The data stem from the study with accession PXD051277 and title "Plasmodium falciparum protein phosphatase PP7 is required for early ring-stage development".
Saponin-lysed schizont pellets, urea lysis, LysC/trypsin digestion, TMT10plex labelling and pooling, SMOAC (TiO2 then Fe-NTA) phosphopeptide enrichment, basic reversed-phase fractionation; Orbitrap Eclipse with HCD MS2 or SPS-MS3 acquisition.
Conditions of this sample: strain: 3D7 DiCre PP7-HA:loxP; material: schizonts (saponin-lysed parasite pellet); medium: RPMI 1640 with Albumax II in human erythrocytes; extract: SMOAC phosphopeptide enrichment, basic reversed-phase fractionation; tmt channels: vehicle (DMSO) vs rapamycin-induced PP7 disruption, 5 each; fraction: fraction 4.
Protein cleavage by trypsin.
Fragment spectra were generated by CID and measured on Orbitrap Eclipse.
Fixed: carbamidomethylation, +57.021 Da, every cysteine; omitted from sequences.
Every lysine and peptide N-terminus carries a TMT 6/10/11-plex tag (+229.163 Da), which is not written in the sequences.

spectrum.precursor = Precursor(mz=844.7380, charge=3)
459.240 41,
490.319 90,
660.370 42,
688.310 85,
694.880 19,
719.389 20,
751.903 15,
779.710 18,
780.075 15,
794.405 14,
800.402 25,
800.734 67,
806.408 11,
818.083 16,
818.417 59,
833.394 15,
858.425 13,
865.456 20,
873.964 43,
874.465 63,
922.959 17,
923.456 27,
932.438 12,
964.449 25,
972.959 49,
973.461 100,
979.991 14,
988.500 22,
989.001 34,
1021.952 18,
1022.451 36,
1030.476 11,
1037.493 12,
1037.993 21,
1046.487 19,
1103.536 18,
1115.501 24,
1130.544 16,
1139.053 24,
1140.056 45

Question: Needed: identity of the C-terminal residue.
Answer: Lysine, K.

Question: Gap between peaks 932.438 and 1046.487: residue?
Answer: The spacing of 114.049 matches asparagine (N), whose residue mass is 114.043.

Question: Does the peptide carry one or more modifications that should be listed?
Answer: Yes, it has phosphorylation on S8.

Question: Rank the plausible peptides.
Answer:
- NDNDIMNS[Phospho]NKENDNK (prob. 99%)

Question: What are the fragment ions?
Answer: 459.24 is b2; 490.32 is y2; 660.37 is y7(2+); 688.31 is b4; 694.88 is y8-H3PO4(2+); 719.39 is y4; 751.90 is y9-H3PO4(2+); 858.43 is b11-H3PO4(2+); 873.96 is y11-H3PO4(2+); 874.47 is y11-H3PO4(2+)+i; 922.96 is y11(2+); 923.46 is y11(2+)+i; 932.44 is b6; 964.45 is b12(2+); 972.96 is b13-H3PO4(2+); 973.46 is b13-H3PO4(2+)+i; 988.50 is y13-H3PO4(2+); 989.00 is y13-H3PO4(2+)+i; 1021.95 is b13(2+); 1022.45 is b13(2+)+i; 1037.49 is y13(2+); 1037.99 is y13(2+)+i; 1046.49 is b7; 1115.50 is b8-H3PO4

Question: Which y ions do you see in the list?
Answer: y2, y4, y7, y11 and y13.

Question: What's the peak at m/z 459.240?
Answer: m/z 459.240 represents b2, namely the first 2 residues (ND), charge 1+.

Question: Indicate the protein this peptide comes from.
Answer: GTPase-activating protein, putative (PF3D7_0907200, Q8I379), residues 68 to 82.

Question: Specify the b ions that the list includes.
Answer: b2, b4, b6, b7, b12 and b13.